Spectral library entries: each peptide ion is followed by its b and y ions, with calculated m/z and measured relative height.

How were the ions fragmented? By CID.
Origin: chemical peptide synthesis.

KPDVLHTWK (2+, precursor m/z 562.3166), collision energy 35
- 226.1550 [9] "b2"
- 333.1921 [6] "y2"
- 341.1819 [3] "b3"
- 345.7003 [2] "b6²⁺"
- 396.2242 [2] "b7²⁺"
- 434.2398 [11] "y3"
- 440.2504 [5] "b4"
- 449.7427 [3] "y7²⁺"
- 489.2638 [11] "b8²⁺"
- 498.2691 [24] "y8²⁺"
- 553.3344 [100] "b5"
- 571.2987 [3] "y4"
- 684.3828 [8] "y5"
- 690.3933 [8] "b6"
- 783.4512 [11] "y6"
- 791.4410 [5] "b7"
- 898.4781 [21] "y7"
- 977.5203 [14] "b8"
- 995.5309 [33] "y8"

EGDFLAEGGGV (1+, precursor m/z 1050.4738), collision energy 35
- 302.0983 [2] "b3"
- 418.1932 [10] "y5"
- 449.1667 [5] "b4"
- 489.2303 [42] "y6"
- 562.2507 [19] "b5"
- 602.3144 [22] "y7"
- 633.2878 [38] "b6"
- 749.3828 [10] "y8"
- 762.3304 [100] "b7"
- 819.3519 [50] "b8"
- 864.4098 [8] "y9"
- 876.3734 [67] "b9"
- 933.3948 [81] "b10"

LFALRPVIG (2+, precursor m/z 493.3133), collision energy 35
- 189.1234 [5] "y2"
- 261.1598 [31] "b2"
- 332.1969 [14] "b3"
- 385.2445 [14] "y4"
- 399.2552 [5] "b7²⁺"
- 436.7713 [3] "y8²⁺"
- 445.2809 [6] "b4"
- 455.7973 [99] "b8²⁺"
- 541.3456 [16] "y5"
- 601.3820 [18] "b5"
- 654.4297 [21] "y6"
- 725.4669 [100] "y7"
- 797.5032 [22] "b7"
- 872.5353 [4] "y8"

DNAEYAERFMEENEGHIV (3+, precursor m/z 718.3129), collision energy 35
- 230.0771 [9] "b2"
- 301.1143 [9] "b3"
- 368.2292 [9] "y3"
- 425.2507 [22] "y4"
- 430.1569 [17] "b4"
- 475.2041 [13] "b8²⁺"
- 529.2346 [13] "y9²⁺"
- 548.7383 [13] "b9²⁺"
- 554.2933 [22] "y5"
- 593.2202 [9] "b5"
- 602.7688 [30] "y10²⁺"
- 614.2586 [30] "b10²⁺"
- 664.2573 [13] "b6"
- 668.3362 [43] "y6"
- 678.7799 [26] "b11²⁺"
- 680.8193 [22] "y11²⁺"
- 743.3012 [9] "b12²⁺"
- 745.3406 [17] "y12²⁺"
- 780.8592 [30] "y13²⁺"
- 793.2999 [9] "b7"
- 797.3788 [17] "y7"
- 800.3226 [9] "b13²⁺"
- 862.3909 [100] "y14²⁺"
- 864.8439 [39] "b14²⁺"
- 893.3547 [4] "b15²⁺"
- 926.4214 [57] "y8"
- 949.4010 [9] "b8"
- 961.8842 [9] "b16²⁺"
- 962.4307 [74] "y16²⁺"
- 1018.4261 [43] "b17²⁺"
- 1019.4521 [13] "y17²⁺"
- 1057.4619 [9] "y9"
- 1096.4694 [9] "b9"
- 1204.5303 [4] "y10"
- 1227.5099 [4] "b10"

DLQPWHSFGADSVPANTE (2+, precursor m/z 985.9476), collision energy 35
- 531.2409 [74] "y5"
- 630.3093 [2] "y6"
- 807.8628 [10] "y15²⁺"
- 832.3683 [2] "y8"
- 861.8972 [3] "b16²⁺"
- 871.8921 [1] "y16²⁺"
- 903.4054 [5] "y9"
- 912.4210 [7] "b17²⁺"
- 960.4269 [2] "y10"
- 1011.4683 [4] "b8"
- 1068.4897 [1] "b9"
- 1139.5269 [6] "b10"
- 1254.5538 [5] "b11"
- 1341.5858 [3] "b12"
- 1440.6543 [100] "b13"
- 1608.7441 [3] "b15"
- 1614.7183 [4] "y15"

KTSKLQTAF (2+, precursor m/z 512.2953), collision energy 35
- 166.0863 [21] "y1"
- 223.1421 [3] "b4²⁺"
- 230.1499 [6] "b2"
- 237.1234 [11] "y2"
- 317.1819 [8] "b3"
- 338.1711 [8] "y3"
- 343.7134 [6] "b6²⁺"
- 394.2372 [10] "b7²⁺"
- 397.7240 [3] "y7²⁺"
- 429.7558 [100] "b8²⁺"
- 445.2769 [11] "b4"
- 448.2478 [51] "y8²⁺"
- 466.2296 [12] "y4"
- 558.3610 [15] "b5"
- 579.3137 [6] "y5"
- 686.4196 [25] "b6"
- 707.4086 [4] "y6"
- 787.4672 [12] "b7"
- 794.4407 [32] "y7"
- 858.5043 [15] "b8"
- 895.4883 [90] "y8"

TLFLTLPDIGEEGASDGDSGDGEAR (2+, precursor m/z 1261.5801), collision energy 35
- 432.2201 [3] "y4"
- 576.3392 [3] "b5"
- 604.2686 [1] "y6"
- 661.7582 [2] "y14²⁺"
- 689.4232 [6] "b6"
- 691.3005 [6] "y7"
- 806.3275 [1] "y8"
- 811.3323 [1] "y17²⁺"
- 863.3489 [9] "y9"
- 901.5029 [3] "b8"
- 917.3721 [9] "y19²⁺"
- 973.9141 [3] "y20²⁺"
- 978.3759 [6] "y10"
- 1014.5870 [4] "b9"
- 1024.4380 [4] "y21²⁺"
- 1065.4080 [9] "y11"
- 1071.6085 [2] "b10"
- 1080.9800 [5] "y22²⁺"
- 1136.4451 [3] "y12"
- 1154.5142 [8] "y23²⁺"
- 1193.4666 [12] "y13"
- 1200.6511 [1] "b11"
- 1322.5092 [8] "y14"
- 1329.6936 [3] "b12"
- 1451.5518 [3] "y15"
- 1457.7522 [3] "b14"
- 1508.5731 [37] "y16"
- 1544.7843 [2] "b15"
- 1621.6572 [8] "y17"
- 1659.8112 [4] "b16"
- 1736.6842 [3] "y18"
- 1831.8596 [2] "b18"
- 1833.7369 [100] "y19"
- 1946.8210 [10] "y20"

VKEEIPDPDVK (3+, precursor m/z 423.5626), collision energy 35
- 228.1707 [2] "b2"
- 229.6341 [3] "y4²⁺"
- 246.1812 [20] "y2"
- 287.1476 [1] "y5²⁺"
- 300.1736 [30] "b5²⁺"
- 335.6740 [100] "y6²⁺"
- 348.7000 [3] "b6²⁺"
- 392.2160 [2] "y7²⁺"
- 406.2134 [8] "b7²⁺"
- 458.2609 [11] "y4"
- 486.2558 [9] "b4"
- 512.2533 [12] "b9²⁺"
- 521.2586 [2] "y9²⁺"
- 573.2878 [5] "y5"
- 585.3060 [3] "y10²⁺"
- 599.3399 [54] "b5"
- 670.3406 [41] "y6"
- 811.4196 [2] "b7"

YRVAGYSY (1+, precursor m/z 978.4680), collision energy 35
- 320.1717 [6] "b2"
- 419.2401 [2] "b3"
- 432.1765 [2] "y3"
- 490.2773 [3] "b4"
- 547.2987 [4] "b5"
- 659.3035 [3] "y6"
- 710.3621 [11] "b6"
- 797.3940 [62] "b7"
- 815.4046 [100] "y7"

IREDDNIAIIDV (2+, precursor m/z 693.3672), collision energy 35
- 233.1132 [6] "y2"
- 346.1973 [18] "y3"
- 459.2813 [7] "y4"
- 464.2302 [8] "b8²⁺"
- 520.7722 [65] "b9²⁺"
- 530.3184 [8] "y5"
- 577.3142 [52] "b10²⁺"
- 629.2889 [3] "b5"
- 634.8277 [69] "b11²⁺"
- 636.8251 [4] "y11²⁺"
- 643.4025 [3] "y6"
- 743.3318 [2] "b6"
- 856.4159 [20] "b7"
- 927.4531 [26] "b8"
- 1040.5371 [100] "b9"
- 1153.6212 [21] "b10"
- 1268.6481 [2] "b11"

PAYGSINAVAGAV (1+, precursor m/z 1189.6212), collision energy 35
- 389.1819 [6] "b4"
- 476.2140 [4] "b5"
- 589.2980 [9] "b6"
- 601.3304 [4] "y7"
- 703.3409 [15] "b7"
- 714.4145 [3] "y8"
- 774.3781 [41] "b8"
- 858.4680 [3] "y10"
- 873.4465 [67] "b9"
- 944.4836 [58] "b10"
- 1001.5051 [25] "b11"
- 1021.5313 [10] "y11"
- 1072.5422 [100] "b12"

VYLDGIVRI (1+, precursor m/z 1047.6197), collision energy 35
- 548.2715 [2] "b5"
- 557.3770 [100] "y5"
- 661.3555 [4] "b6"
- 672.4039 [2] "y6"
- 760.4240 [3] "b7"
- 785.4880 [1] "y7"
- 916.5251 [15] "b8"

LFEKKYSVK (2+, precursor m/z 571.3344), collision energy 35
- 246.1812 [5] "y2"
- 248.6419 [1] "y4²⁺"
- 261.1598 [36] "b2"
- 333.2133 [12] "y3"
- 376.7369 [6] "y6²⁺"
- 390.2024 [17] "b3"
- 405.2314 [3] "b6²⁺"
- 441.2582 [25] "y7²⁺"
- 448.7475 [3] "b7²⁺"
- 496.2766 [38] "y4"
- 498.2816 [9] "b8²⁺"
- 514.7924 [100] "y8²⁺"
- 518.2973 [9] "b4"
- 624.3715 [57] "y5"
- 646.3923 [17] "b5"
- 752.4665 [62] "y6"
- 809.4556 [14] "b6"
- 881.5091 [94] "y7"
- 896.4876 [9] "b7"
- 995.5560 [51] "b8"
- 1028.5775 [5] "y8"

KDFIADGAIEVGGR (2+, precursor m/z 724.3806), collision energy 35
- 232.1404 [2] "y2"
- 244.1292 [10] "b2"
- 289.1619 [6] "y3"
- 374.1872 [5] "b7²⁺"
- 388.2303 [17] "y4"
- 391.1976 [7] "b3"
- 504.2816 [12] "b4"
- 517.2729 [16] "y5"
- 529.2855 [3] "y11²⁺"
- 530.7691 [4] "b10²⁺"
- 575.3188 [12] "b5"
- 608.8140 [2] "b12²⁺"
- 630.3569 [22] "y6"
- 637.3248 [8] "b13²⁺"
- 660.3331 [9] "y13²⁺"
- 690.3457 [44] "b6"
- 701.3940 [15] "y7"
- 747.3672 [2] "b7"
- 758.4155 [93] "y8"
- 818.4043 [9] "b8"
- 873.4424 [55] "y9"
- 931.4883 [9] "b9"
- 944.4796 [100] "y10"
- 1057.5636 [25] "y11"
- 1060.5310 [11] "b10"
- 1159.5994 [10] "b11"
- 1204.6321 [26] "y12"
- 1216.6208 [3] "b12"
- 1273.6423 [11] "b13"
- 1319.6591 [29] "y13"